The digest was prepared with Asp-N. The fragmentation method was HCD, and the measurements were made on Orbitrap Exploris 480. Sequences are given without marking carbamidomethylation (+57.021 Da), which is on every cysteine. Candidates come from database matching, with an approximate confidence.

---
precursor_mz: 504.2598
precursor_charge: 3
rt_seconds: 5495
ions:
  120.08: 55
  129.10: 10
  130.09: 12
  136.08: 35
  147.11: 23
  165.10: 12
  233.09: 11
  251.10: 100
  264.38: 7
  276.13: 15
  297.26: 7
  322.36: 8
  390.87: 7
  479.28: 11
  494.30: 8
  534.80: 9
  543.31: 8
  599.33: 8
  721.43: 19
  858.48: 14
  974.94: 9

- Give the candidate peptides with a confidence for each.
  {"DYFQVHNLFTVK": "very strong, 99%"}

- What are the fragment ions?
  120.08 → imm(F)
129.10 → y1-H2O
130.09 → y1-NH3
136.08 → imm(Y)
147.11 → y1
251.10 → a2
276.13 → FQ internal
479.28 → y8 2+
494.30 → y4
534.80 → y9-NH3 2+
543.31 → y9 2+
721.43 → y6
858.48 → y7

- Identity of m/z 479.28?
  Peak at m/z 479.28, assigned y8 2+: the last 8 residues (VHNLFTVK), charge 2+.

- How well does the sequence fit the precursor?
  Using the theoretical m/z of 504.2611, one obtains an error of -2.7 ppm.

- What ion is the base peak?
  m/z 251.10 represents a2, namely the first 2 residues (DY), charge 1+, minus CO.